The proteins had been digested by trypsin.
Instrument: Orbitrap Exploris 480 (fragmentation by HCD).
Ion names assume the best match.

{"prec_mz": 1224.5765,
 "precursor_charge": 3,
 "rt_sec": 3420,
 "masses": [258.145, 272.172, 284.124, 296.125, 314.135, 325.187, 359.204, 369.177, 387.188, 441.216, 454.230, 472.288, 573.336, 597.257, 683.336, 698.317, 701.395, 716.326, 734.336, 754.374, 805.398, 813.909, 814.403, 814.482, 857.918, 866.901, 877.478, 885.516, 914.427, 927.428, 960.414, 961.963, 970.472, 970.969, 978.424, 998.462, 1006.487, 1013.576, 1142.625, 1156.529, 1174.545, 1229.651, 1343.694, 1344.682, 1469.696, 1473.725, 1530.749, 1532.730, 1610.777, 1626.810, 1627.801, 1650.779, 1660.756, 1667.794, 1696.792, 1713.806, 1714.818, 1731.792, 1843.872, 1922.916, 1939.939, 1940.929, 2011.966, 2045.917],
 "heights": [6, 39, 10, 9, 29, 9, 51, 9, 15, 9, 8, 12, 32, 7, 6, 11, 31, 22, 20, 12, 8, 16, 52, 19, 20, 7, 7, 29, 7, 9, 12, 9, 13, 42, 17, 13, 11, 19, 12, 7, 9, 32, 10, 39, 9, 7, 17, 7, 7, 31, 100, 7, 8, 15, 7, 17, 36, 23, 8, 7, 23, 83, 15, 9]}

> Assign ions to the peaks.
272.172 y2, 359.204 y3, 472.288 y4, 573.336 y5, 701.395 y6, 814.482 y7, 885.516 y8, 1013.576 y9, 1142.625 y10, 1229.651 y11, 1344.682 y12, 1473.725 y13, 1530.749 y14, 1627.801 y15, 814.403 y15^2, 1714.818 y16, 857.918 y16^2, 1843.872 y17, 1940.929 y18, 970.969 y18^2, 2011.966 y19, 1006.487 y19^2, 1469.696 y27^2, 258.145 b2, 387.188 b3, 734.336 b6, 978.424 b8, 1174.545 b10, 716.326 b12^2, 1660.756 b14, 1731.792 b15, 1610.777 y15-NH3, 805.398 y15-H2O^2, 1922.916 y18-H2O, 961.963 y18-H2O^2, 369.177 b3-H2O, 914.427 b8-CH4SO, 960.414 b8-H2O, 1156.529 b10-H2O, 1667.794 b15-CH4SO, 284.124 int PGE, 296.125 int EPS-H2O, 314.135 int EPS, 325.187 int PVQ, 441.216 int PM(ox)PV, 454.230 int PVQE, 597.257 int PESPGE, 683.336 int PVQETQ, 698.317 int PM(ox)PVQE

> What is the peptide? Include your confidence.
EKEPSYPM(ox)PVQETQAPESPGEN(deam)SEQALQTLSPR 95%

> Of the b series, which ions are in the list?
b2, b3, b6, b8, b10, b12, b14 and b15.

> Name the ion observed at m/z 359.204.
The peak at m/z 359.204 belongs to y3, i.e. the last 3 residues (SPR), charge 1+.

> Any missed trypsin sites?
1 left uncut: after K2.